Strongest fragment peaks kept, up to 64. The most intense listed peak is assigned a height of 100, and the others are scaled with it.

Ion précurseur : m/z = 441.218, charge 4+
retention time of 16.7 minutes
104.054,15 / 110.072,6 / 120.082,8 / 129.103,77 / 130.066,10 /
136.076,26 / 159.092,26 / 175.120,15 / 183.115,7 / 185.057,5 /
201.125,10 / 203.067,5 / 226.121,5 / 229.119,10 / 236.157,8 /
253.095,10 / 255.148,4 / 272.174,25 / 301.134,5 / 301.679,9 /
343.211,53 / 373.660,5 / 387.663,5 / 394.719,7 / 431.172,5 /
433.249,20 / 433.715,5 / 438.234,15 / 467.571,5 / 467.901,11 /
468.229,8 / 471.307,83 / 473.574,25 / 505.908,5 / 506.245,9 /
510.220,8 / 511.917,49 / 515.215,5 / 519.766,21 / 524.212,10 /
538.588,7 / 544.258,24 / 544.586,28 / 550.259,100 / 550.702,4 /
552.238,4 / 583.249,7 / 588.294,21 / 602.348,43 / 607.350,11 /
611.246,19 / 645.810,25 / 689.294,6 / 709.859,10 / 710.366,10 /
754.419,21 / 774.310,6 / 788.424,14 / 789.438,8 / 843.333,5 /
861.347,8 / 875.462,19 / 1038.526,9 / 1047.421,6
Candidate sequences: {"LDDKDHYSWMKAPR": "high, 99%"}
Mods: none; Formula: C78H116N22O23S; Share of listed intensity explained: 66%; Bonds covered: 13 of 13; Protein match: Periplasmic [NiFe] hydrogenase large subunit (C3Y92_13770, A0A4V0YR16); Protein positions: 362-375; Stretches of unproven order: none
Assignments: y13+++ at 550.259; y4+ at 471.307; y3+ at 343.211; y12+++ at 511.917; y5+ at 602.348; W immonium at 159.092; Y immonium at 136.076; y11+++ at 473.574; y2+ at 272.174; y10++ at 645.810; KDHY internal at 544.258; y9++ at 588.294; y8++ at 519.766; y7+ at 875.462; y1+ at 175.120; y7++ at 438.234; M immonium at 104.054; y6+ at 788.424; b2+ at 229.119; y11++ M+1 at 710.366; DH internal at 253.095; a2+ at 201.125; y11++ at 709.859; y8+ at 1038.526; y5++ at 301.679; y4++ at 236.157; y6++ at 394.719; H immonium at 110.072; HY internal at 301.134; y2-NH3+ at 255.148

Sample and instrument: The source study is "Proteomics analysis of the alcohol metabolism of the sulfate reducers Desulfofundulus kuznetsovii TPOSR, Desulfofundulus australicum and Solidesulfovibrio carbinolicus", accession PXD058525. The sample: material: cells; genotype: wild type; treatment: electron donor: ethanol; dose: 20 mM; medium: sulfate basal medium with cobalt and vitamin B12; time: mid-exponential phase. Cleaved with trypsin. Setup: Orbitrap Exploris 480, HCD.